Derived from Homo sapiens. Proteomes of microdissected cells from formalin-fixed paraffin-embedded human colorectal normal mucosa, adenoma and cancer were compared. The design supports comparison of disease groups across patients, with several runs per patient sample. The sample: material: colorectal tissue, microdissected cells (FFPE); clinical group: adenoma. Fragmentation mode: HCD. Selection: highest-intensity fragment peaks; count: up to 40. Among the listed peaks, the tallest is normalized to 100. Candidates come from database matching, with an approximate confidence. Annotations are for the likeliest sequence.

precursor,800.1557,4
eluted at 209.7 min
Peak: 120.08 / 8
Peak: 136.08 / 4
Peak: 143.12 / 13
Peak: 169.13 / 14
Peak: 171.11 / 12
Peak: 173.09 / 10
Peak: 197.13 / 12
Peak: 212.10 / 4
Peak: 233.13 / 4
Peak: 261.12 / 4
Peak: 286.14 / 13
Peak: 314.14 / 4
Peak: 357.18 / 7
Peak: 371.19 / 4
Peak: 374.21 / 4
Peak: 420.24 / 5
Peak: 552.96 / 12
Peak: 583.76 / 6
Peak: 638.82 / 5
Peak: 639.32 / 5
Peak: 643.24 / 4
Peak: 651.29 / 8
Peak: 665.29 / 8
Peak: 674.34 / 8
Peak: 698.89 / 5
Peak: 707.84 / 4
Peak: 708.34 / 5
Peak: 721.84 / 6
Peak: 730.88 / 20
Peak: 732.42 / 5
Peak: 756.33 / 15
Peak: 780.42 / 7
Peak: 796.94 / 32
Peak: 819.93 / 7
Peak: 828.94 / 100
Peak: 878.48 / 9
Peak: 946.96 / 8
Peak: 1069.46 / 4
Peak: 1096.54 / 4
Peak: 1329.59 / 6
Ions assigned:
- 638.82: y11++
- 674.34: y12++
- 730.88: y13++
- 780.42: y14++
- 828.94: y15++
- 552.96: y15+++
- 878.48: y16++
- 643.24: b5
- 756.33: b6
- 1069.46: b9
- 583.76: b10++
- 1329.59: b11
- 665.29: b11++
- 721.84: b12++
- 698.89: y13-CH4SO++
- 796.94: y15-CH4SO++
- 819.93: y15-H2O++
- 169.13: internal-VP-CO
- 197.13: internal-VP
- 233.13: internal-PY-CO
- 261.12: internal-PY
- 314.14: internal-PES
- 374.21: internal-PYL
- 120.08: imm(F)
- 136.08: imm(Y)
- 639.32: y11++ iso1
Peptide call: FNDEHIPESPYLVPVIAPSDDARRLTVM[+15.9949], probability 90%
Elemental formula: C142H221N37O45S | Precursor error: +2.3 ppm | Explained intensity: 75%